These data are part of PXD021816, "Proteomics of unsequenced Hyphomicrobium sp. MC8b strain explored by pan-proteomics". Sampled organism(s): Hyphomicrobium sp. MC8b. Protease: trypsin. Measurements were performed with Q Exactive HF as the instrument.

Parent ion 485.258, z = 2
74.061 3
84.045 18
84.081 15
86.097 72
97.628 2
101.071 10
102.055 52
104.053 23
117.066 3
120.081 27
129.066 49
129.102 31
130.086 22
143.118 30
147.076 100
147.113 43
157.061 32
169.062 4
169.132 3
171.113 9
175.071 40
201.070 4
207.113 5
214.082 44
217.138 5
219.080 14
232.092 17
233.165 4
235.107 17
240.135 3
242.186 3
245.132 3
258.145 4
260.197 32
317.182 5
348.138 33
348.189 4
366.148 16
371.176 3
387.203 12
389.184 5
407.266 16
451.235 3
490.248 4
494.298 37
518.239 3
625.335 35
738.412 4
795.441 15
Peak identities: 147.113 [y1+], 260.197 [y2+], 407.266 [y3+], 494.298 [y4+], 625.335 [y5+], 738.412 [y6+], 795.441 [y7+], 175.071 [b2+], 232.092 [b3+], 129.102 [y1-H2O+], 130.086 [y1-NH3+], 242.186 [y2-H2O+], 157.061 [b2-H2O+], 214.082 [b3-H2O+], 147.076 [a2+], 143.118 [int(GL-CO)], 171.113 [int(GL)], 201.070 [int(MS-H2O)], 207.113 [int(SF-CO)], 217.138 [int(LM-CO)], 219.080 [int(MS)], 235.107 [int(SF)], 240.135 [int(SGL-H2O)], 245.132 [int(LM)], 258.145 [int(SGL)], 348.138 [int(MSF-H2O)], 348.189 [int(SFL)], 366.148 [int(MSF)], 389.184 [int(SGLM)], 84.081 [imm K-NH3], 86.097 [imm L/I], 104.053 [imm M], 120.081 [imm F]
Best candidate: SSGLMSFLK - firm, 99%
PTMs: none; Chemical formula: C43H72N10O13S; Cleavages seen: 7 of 8; Stretches of unproven order: none